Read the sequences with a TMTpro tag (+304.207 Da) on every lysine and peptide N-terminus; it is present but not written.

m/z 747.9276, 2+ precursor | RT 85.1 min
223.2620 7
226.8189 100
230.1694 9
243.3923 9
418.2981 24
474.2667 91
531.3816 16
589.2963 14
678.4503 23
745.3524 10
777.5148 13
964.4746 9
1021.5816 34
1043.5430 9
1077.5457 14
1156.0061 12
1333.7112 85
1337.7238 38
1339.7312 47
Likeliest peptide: LLFVEDIGER
ID confidence: 0.99
Calculated mass: 1493.8414 Da
Bond coverage: 6 of 9
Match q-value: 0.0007
Species: Bdellovibrio bacteriovorus
Measured neutral mass: 1493.841 Da
Stretches of unproven order: I7-R10
Annotated peaks:
474.2667 → y4+
1021.5816 → b6+
418.2981 → b1+
678.4503 → b3+
531.3816 → b2+
1077.5457 → y9+
589.2963 → y5+
777.5148 → b4+
964.4746 → y8+

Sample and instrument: The sample was obtained from Bdellovibrio bacteriovorus HD100. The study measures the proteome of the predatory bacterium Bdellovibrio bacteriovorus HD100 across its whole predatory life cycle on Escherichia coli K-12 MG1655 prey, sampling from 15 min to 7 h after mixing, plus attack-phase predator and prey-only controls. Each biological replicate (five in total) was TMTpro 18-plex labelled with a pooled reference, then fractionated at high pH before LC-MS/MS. Digested with trypsin. MS used: Orbitrap Fusion Lumos.